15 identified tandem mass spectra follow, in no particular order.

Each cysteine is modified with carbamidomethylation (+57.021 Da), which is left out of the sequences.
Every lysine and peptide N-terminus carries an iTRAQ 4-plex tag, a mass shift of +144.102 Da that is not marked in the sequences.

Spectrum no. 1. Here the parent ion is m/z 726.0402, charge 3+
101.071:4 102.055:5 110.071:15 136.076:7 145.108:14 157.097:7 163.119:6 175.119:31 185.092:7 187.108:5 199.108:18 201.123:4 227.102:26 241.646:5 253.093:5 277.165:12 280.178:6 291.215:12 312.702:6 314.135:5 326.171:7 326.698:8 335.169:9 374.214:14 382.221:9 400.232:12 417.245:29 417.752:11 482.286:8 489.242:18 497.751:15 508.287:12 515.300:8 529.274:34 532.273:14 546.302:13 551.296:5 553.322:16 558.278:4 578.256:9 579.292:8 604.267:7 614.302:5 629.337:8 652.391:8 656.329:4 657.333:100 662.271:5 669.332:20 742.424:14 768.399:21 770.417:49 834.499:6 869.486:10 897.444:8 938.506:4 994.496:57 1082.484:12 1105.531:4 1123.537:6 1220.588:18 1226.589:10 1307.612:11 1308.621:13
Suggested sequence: GPTEQLVSPEPEVHDIER
Conf.: 0.99
Calculated monoisotopic mass: 2175.0930 Da
From protein: Protein phosphatase 1A (Ppm1a, P49443)
Ion assignments: y1 +R = 175.119, y3 +IE = 417.245, y4 +D = 532.273, y5 +H = 669.332, y5(2+) = 335.169, y6 +V = 768.399, y7 +E = 897.444, y8 +P = 994.496, y8(2+) = 497.751, y9 +E = 1123.537, y10 +P = 1220.588, y11 +S = 1307.612, b3 +GPT = 400.232, b4 +E = 529.274, b5 +Q = 657.333, b6 +L = 770.417, b7 +V = 869.486, y8-NH3(2+) = 489.242, y9-H2O = 1105.531, b3-H2O = 382.221, b8-H2O = 938.506, a5 = 629.337, a6 = 742.424, internal-SP-CO = 157.097, internal-SP = 185.092, internal-VS = 187.108, internal-PT = 199.108, internal-PE = 227.102, internal-HD = 253.093, internal-SPE = 314.135, internal-PEV = 326.171, internal-PEVHD = 578.256, imm Q = 101.071, imm E = 102.055, imm H = 110.071, cleaved tag = 145.108, y11 isotope = 1308.621

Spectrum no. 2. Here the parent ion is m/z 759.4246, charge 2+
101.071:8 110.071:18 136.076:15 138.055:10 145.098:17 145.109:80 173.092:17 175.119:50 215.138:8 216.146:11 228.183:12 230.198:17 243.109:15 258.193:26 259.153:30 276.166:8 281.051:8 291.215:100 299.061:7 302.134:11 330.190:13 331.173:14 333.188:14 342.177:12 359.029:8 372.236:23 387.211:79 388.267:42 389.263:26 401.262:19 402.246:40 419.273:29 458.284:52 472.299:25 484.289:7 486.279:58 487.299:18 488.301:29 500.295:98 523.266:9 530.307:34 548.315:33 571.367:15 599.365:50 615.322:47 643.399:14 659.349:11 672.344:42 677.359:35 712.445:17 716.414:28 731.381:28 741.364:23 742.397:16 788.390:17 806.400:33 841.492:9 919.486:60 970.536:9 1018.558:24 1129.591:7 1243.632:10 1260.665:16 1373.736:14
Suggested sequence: LNQVLEEEQK
Conf.: 0.99
Calculated monoisotopic mass: 1516.8341 Da
From protein: Ubiquinone biosynthesis protein COQ9, mitochondrial (Coq9, Q8K1Z0)
Ion assignments: y1 +K = 291.215, y2 +Q = 419.273, y3 +E = 548.315, y4 +E = 677.359, y5 +E = 806.400, y6 +L = 919.486, y7 +V = 1018.558, y9 +NQ = 1260.665, b1 +L = 258.193, b2 +N = 372.236, b3 +Q = 500.295, b4 +V = 599.365, b5 +L = 712.445, b6 +E = 841.492, b7 +E = 970.536, y2-H2O = 401.262, y2-NH3 = 402.246, y3-H2O = 530.307, y4-H2O = 659.349, y5-H2O = 788.390, y8-NH3 = 1129.591, y9-NH3 = 1243.632, a1 = 230.198, a3 = 472.299, a4 = 571.367, internal-NQ = 243.109, internal-NQV = 342.177, imm Q = 101.071, cleaved tag = 145.109

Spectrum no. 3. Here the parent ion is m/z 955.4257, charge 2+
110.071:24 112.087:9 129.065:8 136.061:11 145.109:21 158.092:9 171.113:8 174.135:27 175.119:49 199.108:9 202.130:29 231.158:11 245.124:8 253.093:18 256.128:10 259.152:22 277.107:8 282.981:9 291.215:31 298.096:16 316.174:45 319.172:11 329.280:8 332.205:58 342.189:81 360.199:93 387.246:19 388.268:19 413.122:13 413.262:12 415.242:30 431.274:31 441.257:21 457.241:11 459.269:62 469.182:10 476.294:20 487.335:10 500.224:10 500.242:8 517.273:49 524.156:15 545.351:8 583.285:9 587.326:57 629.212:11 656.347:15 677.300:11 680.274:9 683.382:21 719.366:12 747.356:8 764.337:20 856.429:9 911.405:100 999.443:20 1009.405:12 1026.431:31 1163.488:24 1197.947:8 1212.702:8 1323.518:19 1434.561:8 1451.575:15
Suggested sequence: GGTVQCHDFSCPTGSR
Conf.: 0.99
Calculated monoisotopic mass: 1908.8329 Da
Ion assignments: y1 +R = 175.119, y3 +GS = 319.172, y5 +PT = 517.273, y6 +C = 677.300, y7 +S = 764.337, y8 +F = 911.405, y9 +D = 1026.431, y10 +H = 1163.488, y11 +C = 1323.518, y12 +Q = 1451.575, b1 +G = 202.130, b2 +G = 259.152, b3 +T = 360.199, b4 +V = 459.269, b5 +Q = 587.326, b6 +C = 747.356, b8 +HD = 999.443, b8(2+) = 500.224, y1-NH3 = 158.092, y2-NH3 = 245.124, y5-NH3 = 500.242, y9-NH3 = 1009.405, y12-NH3 = 1434.561, b3-H2O = 342.189, b4-H2O = 441.257, a1 = 174.135, a2 = 231.158, a3 = 332.205, a4 = 431.274, a6 = 719.366, internal-PT-CO = 171.113, internal-PT = 199.108, internal-HD = 253.093, internal-PTG = 256.128, internal-CH = 298.096, internal-CHD = 413.122, imm H = 110.071, imm R-NH3 = 112.087, cleaved tag = 145.109

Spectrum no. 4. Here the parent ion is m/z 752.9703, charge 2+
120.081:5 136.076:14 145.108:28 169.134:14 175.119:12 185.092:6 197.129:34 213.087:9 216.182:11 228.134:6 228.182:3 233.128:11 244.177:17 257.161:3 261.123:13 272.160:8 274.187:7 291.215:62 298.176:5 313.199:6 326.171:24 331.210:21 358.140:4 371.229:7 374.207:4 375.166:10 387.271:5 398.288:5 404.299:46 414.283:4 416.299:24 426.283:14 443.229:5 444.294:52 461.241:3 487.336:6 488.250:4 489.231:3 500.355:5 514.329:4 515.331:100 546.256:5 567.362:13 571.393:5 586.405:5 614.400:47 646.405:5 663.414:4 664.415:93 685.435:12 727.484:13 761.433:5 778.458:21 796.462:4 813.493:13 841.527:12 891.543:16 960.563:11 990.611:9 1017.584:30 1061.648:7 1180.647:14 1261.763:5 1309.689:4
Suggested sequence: VSLAVLNPYIK
Conf.: 0.99
Calculated monoisotopic mass: 1503.9268 Da
From protein: ATP synthase peripheral stalk subunit OSCP, mitochondrial (Atp5po, Q9DB20)
Ion assignments: y1 +K = 291.215, y2 +I = 404.299, y3 +Y = 567.362, y4 +P = 664.415, y5 +N = 778.458, y6 +L = 891.543, y7 +V = 990.611, y8 +A = 1061.648, y10 +SL = 1261.763, b1 +V = 244.177, b2 +S = 331.210, b3 +L = 444.294, b4 +A = 515.331, b5 +V = 614.400, b6 +L = 727.484, b7 +N = 841.527, y1-NH3 = 274.187, y2-NH3 = 387.271, y4-H2O = 646.405, y5-NH3 = 761.433, b2-H2O = 313.199, b3-H2O = 426.283, a1 = 216.182, a3 = 416.299, a4 = 487.336, a5 = 586.405, internal-LN = 228.134, internal-PY-CO = 233.128, internal-PY = 261.123, internal-SLA = 272.160, internal-SLAV = 371.229, internal-PYI = 374.207, internal-NPY = 375.166, internal-LNPY = 488.250, imm Y = 136.076, cleaved tag = 145.108

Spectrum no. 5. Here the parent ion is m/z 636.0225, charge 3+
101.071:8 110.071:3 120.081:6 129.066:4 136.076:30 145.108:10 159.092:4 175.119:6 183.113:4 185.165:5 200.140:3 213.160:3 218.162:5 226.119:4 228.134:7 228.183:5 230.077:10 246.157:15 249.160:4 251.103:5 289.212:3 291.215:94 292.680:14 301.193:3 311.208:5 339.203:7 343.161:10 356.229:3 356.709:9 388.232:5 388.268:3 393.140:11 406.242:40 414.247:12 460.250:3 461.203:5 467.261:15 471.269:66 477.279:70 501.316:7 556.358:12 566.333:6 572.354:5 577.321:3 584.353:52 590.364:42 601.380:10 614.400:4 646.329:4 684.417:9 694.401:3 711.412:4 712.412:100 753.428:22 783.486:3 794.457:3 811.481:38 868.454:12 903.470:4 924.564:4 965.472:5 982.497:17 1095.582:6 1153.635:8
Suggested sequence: TPAGLQVLNDYLADK
Conf.: 0.99
Calculated monoisotopic mass: 1905.0451 Da
Ion assignments: y1 +K = 291.215, y2 +D = 406.242, y3 +A = 477.279, y4 +L = 590.364, y5 +Y = 753.428, y6 +D = 868.454, y7 +N = 982.497, y8 +L = 1095.582, b1 +T = 246.157, b3 +PA = 414.247, b4 +G = 471.269, b5 +L = 584.353, b6 +Q = 712.412, b7 +V = 811.481, b8 +L = 924.564, b10 +ND = 1153.635, y2-H2O = 388.232, y3-NH3 = 460.250, y4-H2O = 572.354, y7-NH3 = 965.472, b6-H2O = 694.401, b7-NH3 = 794.457, a1 = 218.162, a5 = 556.358, a6 = 684.417, a7 = 783.486, internal-AG = 129.066, internal-VL-CO = 185.165, internal-QV-CO = 200.140, internal-VL = 213.160, internal-PAG = 226.119, internal-QV = 228.134, internal-ND = 230.077, internal-PAGL = 339.203, internal-LND = 343.161, internal-NDY = 393.140, internal-PAGLQ = 467.261, internal-PAGLQV = 566.333, imm Q = 101.071, imm Y = 136.076, cleaved tag = 145.108

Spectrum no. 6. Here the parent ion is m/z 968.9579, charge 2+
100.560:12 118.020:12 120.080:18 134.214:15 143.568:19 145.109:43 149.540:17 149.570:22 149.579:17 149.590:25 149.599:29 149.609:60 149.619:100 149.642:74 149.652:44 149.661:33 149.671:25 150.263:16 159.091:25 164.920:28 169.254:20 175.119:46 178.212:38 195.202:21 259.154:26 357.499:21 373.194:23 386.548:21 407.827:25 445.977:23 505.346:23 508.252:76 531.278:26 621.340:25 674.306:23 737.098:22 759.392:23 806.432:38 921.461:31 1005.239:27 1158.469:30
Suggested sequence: NNWDQVDDFNWLAR
Conf.: 0.90
Calculated monoisotopic mass: 1935.8986 Da
From protein: Tubulin-specific chaperone C (Tbcc, Q8VCN9)
Ion assignments: y1 +R = 175.119, y6 = 806.432, y7 +D = 921.461, b1 +N = 259.154, b2 +N = 373.194, b4 +WD = 674.306, a3 = 531.278, imm F = 120.080, imm W = 159.091, cleaved tag = 145.109

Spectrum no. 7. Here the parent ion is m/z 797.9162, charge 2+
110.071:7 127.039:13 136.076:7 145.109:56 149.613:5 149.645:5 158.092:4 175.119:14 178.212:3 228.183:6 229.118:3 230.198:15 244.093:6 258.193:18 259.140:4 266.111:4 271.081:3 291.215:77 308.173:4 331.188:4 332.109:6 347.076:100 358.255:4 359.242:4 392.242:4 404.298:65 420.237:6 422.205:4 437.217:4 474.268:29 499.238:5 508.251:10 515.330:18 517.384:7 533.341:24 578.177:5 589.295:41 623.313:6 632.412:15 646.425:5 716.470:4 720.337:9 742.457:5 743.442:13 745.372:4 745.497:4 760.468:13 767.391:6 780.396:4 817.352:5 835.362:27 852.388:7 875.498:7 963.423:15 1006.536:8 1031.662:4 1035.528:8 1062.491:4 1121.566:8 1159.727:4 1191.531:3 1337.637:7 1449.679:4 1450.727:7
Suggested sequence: ITDDMDQVELK
Conf.: 0.99
Calculated monoisotopic mass: 1593.8164 Da
From protein: DnaJ homolog subfamily A member 4 (Dnaja4, Q9JMC3)
Ion assignments: y1 +K = 291.215, y2 +L = 404.298, y3 +E = 533.341, y4 +V = 632.412, y5 +Q = 760.468, y6 +D = 875.498, y7 +M = 1006.536, y8 +D = 1121.566, y10 +TD = 1337.637, b1 +I = 258.193, b2 +T = 359.242, b3 +D = 474.268, b4 +D = 589.295, b5 +M = 720.337, b6 +D = 835.362, b7 +Q = 963.423, b8 +V = 1062.491, b9 +E = 1191.531, y3-H2O = 515.330, y5-H2O = 742.457, y5-NH3 = 743.442, b6-H2O = 817.352, a1 = 230.198, internal-VE = 229.118, internal-DQ = 244.093, internal-TDD = 332.109, cleaved tag = 145.109

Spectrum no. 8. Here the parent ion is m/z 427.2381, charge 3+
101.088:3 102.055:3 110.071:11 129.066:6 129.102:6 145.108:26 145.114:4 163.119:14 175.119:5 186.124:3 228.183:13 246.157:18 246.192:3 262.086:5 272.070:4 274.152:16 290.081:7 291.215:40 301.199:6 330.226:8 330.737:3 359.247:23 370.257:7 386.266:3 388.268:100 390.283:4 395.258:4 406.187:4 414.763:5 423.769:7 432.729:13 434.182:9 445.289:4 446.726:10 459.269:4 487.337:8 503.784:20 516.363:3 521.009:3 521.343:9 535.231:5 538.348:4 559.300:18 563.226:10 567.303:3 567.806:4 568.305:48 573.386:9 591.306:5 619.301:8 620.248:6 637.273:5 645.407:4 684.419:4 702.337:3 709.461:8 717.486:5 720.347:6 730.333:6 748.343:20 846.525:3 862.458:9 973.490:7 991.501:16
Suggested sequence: ECEGKPK
Conf.: 0.99
Calculated monoisotopic mass: 1278.6967 Da
From protein: WAP four-disulfide core domain 10 (Wfdc10, Q09TK5)
Ion assignments: y1 +K = 291.215, y2 +P = 388.268, y3(2+) +K = 330.737, y4 +G = 717.486, y4(2+) = 359.247, y5 +E = 846.525, y5(2+) = 423.769, y6(2+) +C = 503.784, b1 +E = 274.152, b2 +C = 434.182, b3 +E = 563.226, b4 +G = 620.248, b5(2+) +K = 446.726, y2-H2O = 370.257, y2-NH3(2+) = 186.124, y5-H2O(2+) = 414.763, a1 = 246.157, a2 = 406.187, a3 = 535.231, internal-CE-CO = 262.086, internal-CE-H2O = 272.070, internal-CE = 290.081, internal-GK = 330.226, internal-EGK = 459.269, internal-CEGK = 619.301, imm E = 102.055, cleaved tag = 145.108

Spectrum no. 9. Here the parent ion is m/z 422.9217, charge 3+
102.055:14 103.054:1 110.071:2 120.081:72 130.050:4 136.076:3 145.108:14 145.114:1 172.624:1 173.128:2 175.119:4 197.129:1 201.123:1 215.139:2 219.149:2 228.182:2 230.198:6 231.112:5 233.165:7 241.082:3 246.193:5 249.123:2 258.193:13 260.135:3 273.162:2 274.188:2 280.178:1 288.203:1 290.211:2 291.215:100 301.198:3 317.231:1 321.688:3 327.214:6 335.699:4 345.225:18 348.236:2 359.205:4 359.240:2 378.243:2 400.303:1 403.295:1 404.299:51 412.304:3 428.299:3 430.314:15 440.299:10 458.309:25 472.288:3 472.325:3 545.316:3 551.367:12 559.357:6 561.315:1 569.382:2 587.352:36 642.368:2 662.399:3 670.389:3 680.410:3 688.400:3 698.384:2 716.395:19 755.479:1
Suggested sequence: LSLEEFIK
Conf.: 0.99
Calculated monoisotopic mass: 1265.7475 Da
From protein: Hippocalcin-like protein 1 (Hpcal1, P62748)
Ion assignments: y1 +K = 291.215, y2 +I = 404.299, y3 +F = 551.367, y4 +E = 680.410, b1 +L = 258.193, b2 +S = 345.225, b3 +L = 458.309, b4 +E = 587.352, b5 +E = 716.395, y1-NH3 = 274.188, y4-H2O = 662.399, b2-H2O = 327.214, b3-H2O = 440.299, b5-H2O = 698.384, a1 = 230.198, a2 = 317.231, a3 = 430.314, a4 = 559.357, a5 = 688.400, internal-SL-CO = 173.128, internal-SL = 201.123, imm E = 102.055, imm F = 120.081, cleaved tag = 145.108

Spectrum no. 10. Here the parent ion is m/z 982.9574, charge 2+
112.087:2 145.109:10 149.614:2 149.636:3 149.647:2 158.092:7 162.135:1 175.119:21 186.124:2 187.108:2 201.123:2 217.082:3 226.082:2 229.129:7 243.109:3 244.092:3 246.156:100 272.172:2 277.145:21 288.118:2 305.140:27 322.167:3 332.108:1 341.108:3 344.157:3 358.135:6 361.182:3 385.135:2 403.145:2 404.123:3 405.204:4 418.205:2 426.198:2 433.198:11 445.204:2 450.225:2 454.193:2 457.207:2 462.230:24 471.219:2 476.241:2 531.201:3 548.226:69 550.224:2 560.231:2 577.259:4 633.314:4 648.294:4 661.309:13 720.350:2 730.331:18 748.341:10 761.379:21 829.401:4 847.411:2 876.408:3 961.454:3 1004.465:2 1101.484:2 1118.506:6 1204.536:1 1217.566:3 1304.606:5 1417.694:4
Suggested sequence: CQDLSVNQDLADTDAR
Conf.: 0.99
Calculated monoisotopic mass: 1963.9027 Da
From protein: Annexin A1 (Anxa1, P10107)
Ion assignments: y1 +R = 175.119, y2 +A = 246.156, y3 +D = 361.182, y4 +T = 462.230, y5 +D = 577.259, y6 +A = 648.294, y7 +L = 761.379, y8 +D = 876.408, y9 +Q = 1004.465, y10 +N = 1118.506, y11 +V = 1217.566, y12 +S = 1304.606, y13 +L = 1417.694, b1 +C = 305.140, b2 +Q = 433.198, b3 +D = 548.226, b4 +L = 661.309, b5 +S = 748.341, b6 +V = 847.411, b7 +N = 961.454, b9 +QD = 1204.536, y1-NH3 = 158.092, y2-NH3 = 229.129, y3-NH3 = 344.157, y4-NH3 = 445.204, y5-NH3 = 560.231, y10-NH3 = 1101.484, b3-NH3 = 531.201, b5-H2O = 730.331, b6-H2O = 829.401, a1 = 277.145, a2 = 405.204, a4 = 633.314, a5 = 720.350, internal-SV = 187.108, internal-LS = 201.123, internal-DT = 217.082, internal-NQ = 243.109, internal-QD = 244.092, internal-ADT = 288.118, internal-DTD = 332.108, internal-NQD = 358.135, internal-ADTD = 403.145, internal-VNQD = 457.207, internal-NQDL = 471.219, imm R-NH3 = 112.087, cleaved tag = 145.109

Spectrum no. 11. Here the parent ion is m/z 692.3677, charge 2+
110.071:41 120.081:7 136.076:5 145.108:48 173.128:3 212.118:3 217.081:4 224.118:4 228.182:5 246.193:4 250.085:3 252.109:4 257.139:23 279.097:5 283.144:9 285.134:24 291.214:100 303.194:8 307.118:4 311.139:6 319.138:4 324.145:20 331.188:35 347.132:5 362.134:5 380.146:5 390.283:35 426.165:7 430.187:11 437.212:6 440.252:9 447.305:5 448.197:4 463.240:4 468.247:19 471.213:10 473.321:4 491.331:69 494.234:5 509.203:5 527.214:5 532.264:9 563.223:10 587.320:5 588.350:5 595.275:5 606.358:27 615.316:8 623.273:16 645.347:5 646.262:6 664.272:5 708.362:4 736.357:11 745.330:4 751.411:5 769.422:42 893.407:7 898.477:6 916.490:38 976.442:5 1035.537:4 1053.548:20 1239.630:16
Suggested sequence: WHFYDTVK
Conf.: 0.99
Calculated monoisotopic mass: 1382.7227 Da
From protein: Succinate dehydrogenase [ubiquinone] flavoprotein subunit, mitochondrial (Sdha, Q8K2B3)
Ion assignments: y1 +K = 291.214, y2 +V = 390.283, y3 +T = 491.331, y4 +D = 606.358, y5 +Y = 769.422, y6 +F = 916.490, y7 +H = 1053.548, b1 +W = 331.188, b2 +H = 468.247, b3 +F = 615.316, b5 +YD = 893.407, y3-H2O = 473.321, y4-H2O = 588.350, y5-H2O = 751.411, y6-H2O = 898.477, y7-H2O = 1035.537, b6-H2O = 976.442, a1 = 303.194, a2 = 440.252, a3 = 587.320, internal-DT = 217.081, internal-HF-CO = 257.139, internal-YD = 279.097, internal-FY-CO = 283.144, internal-HF = 285.134, internal-FY = 311.139, internal-YDT-H2O = 362.134, internal-YDT = 380.146, internal-FYD = 426.165, internal-HFY = 448.197, internal-FYDT = 527.214, internal-HFYD = 563.223, imm H = 110.071, imm F = 120.081, imm Y = 136.076, cleaved tag = 145.108

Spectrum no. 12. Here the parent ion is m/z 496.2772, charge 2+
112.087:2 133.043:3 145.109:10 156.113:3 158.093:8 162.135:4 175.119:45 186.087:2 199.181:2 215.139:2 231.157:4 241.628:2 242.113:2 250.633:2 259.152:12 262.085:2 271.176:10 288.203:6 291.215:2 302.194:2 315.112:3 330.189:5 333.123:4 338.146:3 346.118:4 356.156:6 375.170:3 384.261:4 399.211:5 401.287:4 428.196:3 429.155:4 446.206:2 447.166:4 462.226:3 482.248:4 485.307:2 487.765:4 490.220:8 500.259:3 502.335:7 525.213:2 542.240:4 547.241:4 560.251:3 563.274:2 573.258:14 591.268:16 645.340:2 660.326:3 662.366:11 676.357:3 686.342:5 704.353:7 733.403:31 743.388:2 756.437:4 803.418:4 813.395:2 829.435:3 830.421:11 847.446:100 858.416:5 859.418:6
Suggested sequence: NACTLIR
Conf.: 0.99
Calculated monoisotopic mass: 990.5402 Da
From protein: Sperm-associated antigen 6 (Spag6, Q9JLI7)
Ion assignments: y1 +R = 175.119, y2 +I = 288.203, y3 +L = 401.287, y4 +T = 502.335, y5 +C = 662.366, y6 +A = 733.403, b1 +N = 259.152, b2 +A = 330.189, b3 +C = 490.220, b4 +T = 591.268, b5 +L = 704.353, y1-NH3 = 158.093, y2-NH3 = 271.176, y3-NH3 = 384.261, y4-NH3 = 485.307, y5-NH3 = 645.340, b4-H2O = 573.258, b5-H2O = 686.342, a1 = 231.157, a2 = 302.194, a3 = 462.226, a4 = 563.274, a5 = 676.357, parent-NH3(2+) = 487.765, internal-TL = 215.139, internal-CT = 262.085, internal-ACT-H2O = 315.112, internal-ACT = 333.123, internal-CTL = 375.170, internal-ACTL = 446.206, imm R-NH3 = 112.087, imm C(cam) = 133.043, cleaved tag = 145.109

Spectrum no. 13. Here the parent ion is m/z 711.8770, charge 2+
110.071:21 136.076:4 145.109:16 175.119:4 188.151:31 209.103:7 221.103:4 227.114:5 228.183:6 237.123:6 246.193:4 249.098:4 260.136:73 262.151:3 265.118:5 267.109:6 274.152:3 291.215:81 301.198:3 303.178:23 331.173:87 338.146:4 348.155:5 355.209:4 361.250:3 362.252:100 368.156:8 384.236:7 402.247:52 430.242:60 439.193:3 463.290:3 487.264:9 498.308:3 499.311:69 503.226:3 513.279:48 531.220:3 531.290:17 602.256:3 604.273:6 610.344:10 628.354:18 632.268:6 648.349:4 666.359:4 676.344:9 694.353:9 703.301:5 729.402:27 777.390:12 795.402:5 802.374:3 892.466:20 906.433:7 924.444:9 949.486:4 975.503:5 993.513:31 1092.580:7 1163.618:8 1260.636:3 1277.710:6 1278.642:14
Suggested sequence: DAVTYTEHAK
Conf.: 0.99
Calculated monoisotopic mass: 1421.7394 Da
Ion assignments: y1 +K = 291.215, y2 +A = 362.252, y3 +H = 499.311, y4 +E = 628.354, y5 +T = 729.402, y6 +Y = 892.466, y7 +T = 993.513, y8 +V = 1092.580, y9 +A = 1163.618, b1 +D = 260.136, b2 +A = 331.173, b3 +V = 430.242, b4 +T = 531.290, b5 +Y = 694.353, b6 +T = 795.402, b7 +E = 924.444, y4-H2O = 610.344, y7-H2O = 975.503, b4-H2O = 513.279, b5-H2O = 676.344, b6-H2O = 777.390, b7-H2O = 906.433, a2 = 303.178, a3 = 402.247, a5 = 666.359, internal-HA = 209.103, internal-TY-CO = 237.123, internal-EH-H2O = 249.098, internal-TY = 265.118, internal-EH = 267.109, internal-EHA = 338.146, internal-TEH = 368.156, internal-TEHA = 439.193, internal-YTEH = 531.220, imm H = 110.071, imm Y = 136.076, cleaved tag = 145.109

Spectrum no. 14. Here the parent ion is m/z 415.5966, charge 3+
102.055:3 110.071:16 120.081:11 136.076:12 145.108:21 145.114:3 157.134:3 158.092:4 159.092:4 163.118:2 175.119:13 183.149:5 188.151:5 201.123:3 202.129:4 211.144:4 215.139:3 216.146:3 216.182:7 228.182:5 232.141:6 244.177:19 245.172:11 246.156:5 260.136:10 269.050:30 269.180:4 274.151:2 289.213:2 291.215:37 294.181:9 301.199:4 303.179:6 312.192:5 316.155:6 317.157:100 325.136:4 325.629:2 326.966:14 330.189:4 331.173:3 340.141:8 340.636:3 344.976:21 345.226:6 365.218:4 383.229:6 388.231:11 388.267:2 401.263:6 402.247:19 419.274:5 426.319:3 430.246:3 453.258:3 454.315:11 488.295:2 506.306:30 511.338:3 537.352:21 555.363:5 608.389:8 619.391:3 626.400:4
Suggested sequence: VPLTALSQK
Conf.: 0.99
Calculated monoisotopic mass: 1243.7744 Da
Ion assignments: y1 +K = 291.215, y2 +Q = 419.274, y3 +S = 506.306, y4 +L = 619.391, b1 +V = 244.177, b3 +PL = 454.315, b4 +T = 555.363, b5 +A = 626.400, y2-H2O = 401.263, y2-NH3 = 402.247, y3-H2O = 488.295, b4-H2O = 537.352, b5-H2O = 608.389, a1 = 216.182, a3 = 426.319, internal-PLT-H2O = 294.181, internal-PLT = 312.192, internal-PLTA = 383.229, cleaved tag = 145.108

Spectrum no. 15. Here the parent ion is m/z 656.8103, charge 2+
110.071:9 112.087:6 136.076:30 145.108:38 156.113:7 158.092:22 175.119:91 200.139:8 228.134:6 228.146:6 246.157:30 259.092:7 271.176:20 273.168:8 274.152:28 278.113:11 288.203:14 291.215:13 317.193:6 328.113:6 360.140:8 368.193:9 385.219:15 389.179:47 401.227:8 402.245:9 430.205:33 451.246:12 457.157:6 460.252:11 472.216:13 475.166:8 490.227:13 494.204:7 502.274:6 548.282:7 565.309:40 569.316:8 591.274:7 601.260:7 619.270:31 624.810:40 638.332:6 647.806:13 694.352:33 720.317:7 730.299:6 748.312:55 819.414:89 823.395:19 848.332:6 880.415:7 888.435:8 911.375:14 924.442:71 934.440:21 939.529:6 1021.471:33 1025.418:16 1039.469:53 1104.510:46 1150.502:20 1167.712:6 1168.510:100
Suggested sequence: EDTEEYNLR
Conf.: 0.99
Calculated monoisotopic mass: 1311.6065 Da
Ion assignments: y1 +R = 175.119, y2 +L = 288.203, y3 +N = 402.245, y4 +Y = 565.309, y5 +E = 694.352, y6 +E = 823.395, y7 +T = 924.442, y8 +D = 1039.469, b1 +E = 274.152, b2 +D = 389.179, b3 +T = 490.227, b4 +E = 619.270, b5 +E = 748.312, b6 +Y = 911.375, b7 +N = 1025.418, y1-NH3 = 158.092, y2-NH3 = 271.176, y3-NH3 = 385.219, y4-NH3 = 548.282, b3-H2O = 472.216, b4-H2O = 601.260, b5-H2O = 730.299, a1 = 246.157, a4 = 591.274, a5 = 720.317, parent-H2O(2+) = 647.806, internal-NL-CO = 200.139, internal-NL = 228.134, internal-EE = 259.092, internal-YN = 278.113, internal-TEE = 360.140, internal-DTEE = 475.166, imm R-NH3 = 112.087, imm Y = 136.076, cleaved tag = 145.108

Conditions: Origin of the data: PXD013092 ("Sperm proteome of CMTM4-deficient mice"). The sample under study is from Mus musculus. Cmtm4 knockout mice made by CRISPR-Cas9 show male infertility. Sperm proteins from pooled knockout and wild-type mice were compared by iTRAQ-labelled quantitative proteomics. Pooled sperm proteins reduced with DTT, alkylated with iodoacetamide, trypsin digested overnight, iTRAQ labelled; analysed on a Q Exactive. Sample details: material: sperm; itraq mix: Cmtm4 knockout and wild type. Digestion enzyme: trypsin. Tandem mass spectra were obtained on Q Exactive.